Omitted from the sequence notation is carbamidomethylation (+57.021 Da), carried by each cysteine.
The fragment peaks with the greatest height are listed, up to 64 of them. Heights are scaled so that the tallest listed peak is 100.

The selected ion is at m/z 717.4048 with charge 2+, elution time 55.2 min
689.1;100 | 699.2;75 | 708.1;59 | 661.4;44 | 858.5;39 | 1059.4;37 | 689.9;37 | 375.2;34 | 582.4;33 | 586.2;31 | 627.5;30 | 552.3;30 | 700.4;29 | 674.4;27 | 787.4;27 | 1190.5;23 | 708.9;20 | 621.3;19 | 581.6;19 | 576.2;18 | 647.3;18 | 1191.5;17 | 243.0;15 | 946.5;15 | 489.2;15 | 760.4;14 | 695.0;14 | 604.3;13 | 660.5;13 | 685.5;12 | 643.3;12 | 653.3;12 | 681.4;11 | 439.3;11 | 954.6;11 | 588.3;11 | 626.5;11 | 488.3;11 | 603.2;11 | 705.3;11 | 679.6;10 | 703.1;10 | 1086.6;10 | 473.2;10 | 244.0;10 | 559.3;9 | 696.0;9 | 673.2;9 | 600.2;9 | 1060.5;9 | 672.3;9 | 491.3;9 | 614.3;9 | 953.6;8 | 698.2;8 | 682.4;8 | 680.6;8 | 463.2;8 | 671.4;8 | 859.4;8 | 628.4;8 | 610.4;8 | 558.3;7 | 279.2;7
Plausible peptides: {"AYLDIALDALSIR": "99%"}
Mods: none; Calculated mass: 1432.7926 Da; Explained intensity: 29%; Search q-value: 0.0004; Neutral mass: 1432.795 Da; Stretches of unproven order: A1-L3, S11-R13
Assigned peaks:
y3	375.2
b4	463.2
y4	488.3
b5-H2O	558.3
y5	559.3
b5	576.2
b6	647.3
y6	674.4
precursor-H2O++	708.1
b7	760.4
y7	787.4
y8	858.5
y8 M+1	859.4
b9	946.5
b10	1059.4
b10 M+1	1060.5
y10	1086.6

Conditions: Recorded for this sample: run type: standard; material: synthetic tryptic peptide pool. The mass spectrometer used was Orbitrap Fusion ETD, with CID as the fragmentation method. Fragment tolerance: 0.5 m/z. Origin: chemical peptide synthesis.